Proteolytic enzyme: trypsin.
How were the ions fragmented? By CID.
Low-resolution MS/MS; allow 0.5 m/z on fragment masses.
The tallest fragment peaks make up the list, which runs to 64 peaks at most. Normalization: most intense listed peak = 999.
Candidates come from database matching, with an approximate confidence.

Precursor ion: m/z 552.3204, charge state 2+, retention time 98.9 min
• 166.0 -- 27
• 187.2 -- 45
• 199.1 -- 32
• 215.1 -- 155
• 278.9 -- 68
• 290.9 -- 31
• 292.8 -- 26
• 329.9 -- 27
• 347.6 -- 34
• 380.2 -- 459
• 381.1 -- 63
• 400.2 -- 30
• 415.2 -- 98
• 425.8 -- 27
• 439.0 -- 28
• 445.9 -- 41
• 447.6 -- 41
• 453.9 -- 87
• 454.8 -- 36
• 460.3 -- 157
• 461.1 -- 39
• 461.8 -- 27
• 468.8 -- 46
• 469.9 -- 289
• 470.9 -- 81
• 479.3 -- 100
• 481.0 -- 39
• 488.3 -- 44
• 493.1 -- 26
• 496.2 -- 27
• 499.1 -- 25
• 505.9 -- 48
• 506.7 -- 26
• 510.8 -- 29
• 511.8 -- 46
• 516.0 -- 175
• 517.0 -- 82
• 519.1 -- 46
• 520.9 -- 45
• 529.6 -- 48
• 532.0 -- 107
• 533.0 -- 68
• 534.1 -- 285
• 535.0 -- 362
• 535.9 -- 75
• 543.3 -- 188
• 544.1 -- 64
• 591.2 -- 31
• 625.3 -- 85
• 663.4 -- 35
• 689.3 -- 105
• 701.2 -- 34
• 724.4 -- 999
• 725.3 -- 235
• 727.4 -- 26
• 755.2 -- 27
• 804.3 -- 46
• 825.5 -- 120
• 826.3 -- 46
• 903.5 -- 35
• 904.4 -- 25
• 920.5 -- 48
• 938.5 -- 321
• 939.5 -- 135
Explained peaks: [(166.0, "y1"), (380.2, "y3"), (381.1, "y3 13C"), (415.2, "b4"), (479.3, "y4"), (543.3, "prec-H2O(2+)"), (625.3, "b6"), (689.3, "y6"), (724.4, "b7"), (725.3, "b7 13C"), (825.5, "b8"), (826.3, "b8 13C"), (903.5, "y8"), (904.4, "y8 13C"), (920.5, "b9-H2O"), (938.5, "b9"), (939.5, "b9 13C")]
Top candidate: SLVDPLVTLF (prob. 99%)
Calculated mass: 1102.6274 Da; Error: -1.1 ppm; Bond coverage: 6 of 9; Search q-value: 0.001; Neutral mass: 1102.626 Da; Cleavage: one end was not made by the enzyme; Order taken from the database: S1-L2, V3-D4, P5-L6